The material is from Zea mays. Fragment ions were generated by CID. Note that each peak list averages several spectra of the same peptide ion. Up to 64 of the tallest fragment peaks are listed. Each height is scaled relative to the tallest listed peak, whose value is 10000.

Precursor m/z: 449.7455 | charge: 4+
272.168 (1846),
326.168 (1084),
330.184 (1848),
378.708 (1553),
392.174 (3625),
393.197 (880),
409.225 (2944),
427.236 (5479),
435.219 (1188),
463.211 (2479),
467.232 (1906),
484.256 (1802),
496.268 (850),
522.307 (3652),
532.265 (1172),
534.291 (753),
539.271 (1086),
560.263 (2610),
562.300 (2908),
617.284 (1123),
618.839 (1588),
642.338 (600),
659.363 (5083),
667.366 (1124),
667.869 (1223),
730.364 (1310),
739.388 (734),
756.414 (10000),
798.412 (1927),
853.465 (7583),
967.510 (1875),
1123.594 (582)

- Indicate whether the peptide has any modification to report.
  No reportable modification.

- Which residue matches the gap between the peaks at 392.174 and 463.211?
  Observed 71.037, residue mass 71.037, matched to alanine (A).

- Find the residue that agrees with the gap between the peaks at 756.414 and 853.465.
  gap=97.051; residue=proline (P); residue mass=97.053

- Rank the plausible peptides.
  * IDYAPLGVNPPHIHPR (confidence 0.99)

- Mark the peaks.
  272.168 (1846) y2,
326.168 (1084) unknown,
330.184 (1848) y5(2+),
378.708 (1553) y6(2+),
392.174 (3625) b3,
393.197 (880) unknown,
409.225 (2944) y3,
427.236 (5479) y7(2+),
435.219 (1188) a4,
463.211 (2479) b4,
467.232 (1906) unknown,
484.256 (1802) y8(2+),
496.268 (850) unknown,
522.307 (3652) y4,
532.265 (1172) a5,
534.291 (753) unknown,
539.271 (1086) unknown,
560.263 (2610) b5,
562.300 (2908) y10(2+),
617.284 (1123) unknown,
618.839 (1588) y11(2+),
642.338 (600) y5-17,
659.363 (5083) y5,
667.366 (1124) y12(2+),
667.869 (1223) y12(2+) isotope,
730.364 (1310) b7,
739.388 (734) y6-17,
756.414 (10000) y6,
798.412 (1927) unknown,
853.465 (7583) y7,
967.510 (1875) y8,
1123.594 (582) y10

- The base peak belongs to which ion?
  Assignment for m/z 756.414: y6, i.e. the last 6 residues (PHIHPR), charge 1+.